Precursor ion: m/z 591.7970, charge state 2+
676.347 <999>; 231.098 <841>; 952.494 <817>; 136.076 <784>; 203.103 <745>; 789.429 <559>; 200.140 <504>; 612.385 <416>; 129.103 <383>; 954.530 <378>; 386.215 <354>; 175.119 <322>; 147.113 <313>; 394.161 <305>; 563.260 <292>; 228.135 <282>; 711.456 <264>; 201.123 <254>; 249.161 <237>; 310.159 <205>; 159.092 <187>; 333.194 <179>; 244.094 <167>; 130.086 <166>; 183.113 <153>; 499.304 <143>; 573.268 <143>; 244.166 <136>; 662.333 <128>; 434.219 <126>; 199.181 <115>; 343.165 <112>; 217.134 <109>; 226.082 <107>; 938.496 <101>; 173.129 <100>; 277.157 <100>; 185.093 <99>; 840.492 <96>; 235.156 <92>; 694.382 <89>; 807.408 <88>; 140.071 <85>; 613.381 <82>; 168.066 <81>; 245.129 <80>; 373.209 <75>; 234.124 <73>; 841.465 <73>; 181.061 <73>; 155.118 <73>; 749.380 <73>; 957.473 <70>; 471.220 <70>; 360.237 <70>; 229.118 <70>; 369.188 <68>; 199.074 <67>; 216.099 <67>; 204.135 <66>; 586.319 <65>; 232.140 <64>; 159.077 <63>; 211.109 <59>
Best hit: TEYILEQMR
Certainty: confident
PTMs: none; Elemental formula: C51H83N13O17S; Precursor error: +3.7 ppm; Measured neutral mass: 1181.579 Da
Peaks accounted for: Y immonium (136.076), y1 (175.119), a2 (203.103), b2 (231.098), internal-YI-CO (249.161), internal-YI (277.157), y6-H2O^2 (386.215), b3 (394.161), y3 (434.219), y4 (563.260), y5 (676.347), b6 (749.380), y6 (789.429), y7 (952.494)

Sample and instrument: Experimental condition: organism: Plasmodium falciparum; strain: NF54; extract: streptavidin pull-down of biotinylated proteins; method: nanoLC-MS/MS Orbitrap Exploris 480 DDA positive mode. enzyme=trypsin. Note that fragmentation was by HCD.